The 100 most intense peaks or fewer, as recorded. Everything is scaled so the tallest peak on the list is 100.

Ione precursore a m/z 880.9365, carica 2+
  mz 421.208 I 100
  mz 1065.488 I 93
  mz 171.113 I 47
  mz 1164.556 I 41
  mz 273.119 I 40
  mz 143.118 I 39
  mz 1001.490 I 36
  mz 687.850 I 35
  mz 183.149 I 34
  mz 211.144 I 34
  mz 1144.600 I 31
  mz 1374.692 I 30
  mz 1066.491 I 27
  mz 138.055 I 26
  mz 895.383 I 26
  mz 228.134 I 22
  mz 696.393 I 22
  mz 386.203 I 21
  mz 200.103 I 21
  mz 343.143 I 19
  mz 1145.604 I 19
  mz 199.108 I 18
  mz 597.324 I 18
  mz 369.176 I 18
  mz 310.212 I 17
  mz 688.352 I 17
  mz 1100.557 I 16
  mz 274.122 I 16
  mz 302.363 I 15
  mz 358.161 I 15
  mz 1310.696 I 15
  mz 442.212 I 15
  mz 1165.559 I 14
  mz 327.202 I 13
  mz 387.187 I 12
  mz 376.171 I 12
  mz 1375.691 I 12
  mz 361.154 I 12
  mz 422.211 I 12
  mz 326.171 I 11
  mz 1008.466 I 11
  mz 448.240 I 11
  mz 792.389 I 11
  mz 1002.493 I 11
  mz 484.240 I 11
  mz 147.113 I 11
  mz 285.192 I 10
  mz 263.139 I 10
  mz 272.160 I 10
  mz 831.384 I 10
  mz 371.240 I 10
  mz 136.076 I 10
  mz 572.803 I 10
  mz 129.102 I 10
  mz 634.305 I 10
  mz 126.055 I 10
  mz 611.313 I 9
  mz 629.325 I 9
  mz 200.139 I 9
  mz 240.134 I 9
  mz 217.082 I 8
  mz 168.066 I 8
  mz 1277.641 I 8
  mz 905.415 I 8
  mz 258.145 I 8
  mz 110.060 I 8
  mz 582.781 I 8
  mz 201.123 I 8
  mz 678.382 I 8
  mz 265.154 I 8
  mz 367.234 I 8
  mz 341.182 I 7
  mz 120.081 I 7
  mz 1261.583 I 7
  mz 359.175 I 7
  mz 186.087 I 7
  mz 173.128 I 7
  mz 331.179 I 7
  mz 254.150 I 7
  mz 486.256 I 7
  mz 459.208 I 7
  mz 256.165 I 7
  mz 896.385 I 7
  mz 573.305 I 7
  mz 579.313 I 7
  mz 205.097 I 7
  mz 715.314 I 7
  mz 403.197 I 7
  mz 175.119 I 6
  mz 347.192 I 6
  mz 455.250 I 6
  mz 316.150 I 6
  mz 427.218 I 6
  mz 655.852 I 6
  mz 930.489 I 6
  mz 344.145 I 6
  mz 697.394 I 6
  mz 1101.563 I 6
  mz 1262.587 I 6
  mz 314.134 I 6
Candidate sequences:
  GLTDPIVGLNM[Oxidation]GQ[Deamidated]TAEK: 0.90
Mods: oxidation on M11 and deamidation on Q13
Matched intensity: 48%
Measured neutral mass: 1759.858 Da
Order not fixed by the main ion series: G1-L2, N10-M11, G12-Q13, A15-E16
What each peak is: y1-H2O 129.102, a2 143.118, y1 147.113, b2 171.113, b3-H2O 254.150, y2-H2O 258.145, b3 272.160, int PIV 310.212, int TDP 314.134, int DPI 326.171, y3 347.192, int PIVG 367.234, b4-H2O 369.176, b4 387.187, int LTDP 427.218, y4 448.240, b5 484.240, b6-H2O 579.313, y11 2+ 582.781, b6 597.324, y6 634.305, y13-CH4SO 2+ 655.852, b7-H2O 678.382, y13 2+ 687.850, y13 2+ iso1 688.352, b7 696.393, b7 iso1 697.394, y8-CH4SO 831.384, y8 895.383, y8 iso1 896.385, y10-CH4SO 1001.490, y10-CH4SO iso1 1002.493, y9 1008.466, y10 1065.488, y10 iso1 1066.491, y11-CH4SO 1100.557, y11-CH4SO iso1 1101.563, y11 1164.556, y11 iso1 1165.559, y12 1277.641, y13-CH4SO 1310.696, y13 1374.692, y13 iso1 1375.691

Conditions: The sample under study is from Legionella pneumophila. Digestion of the proteins employed trypsin. Tandem mass spectra were obtained on Q Exactive by means of HCD fragmentation.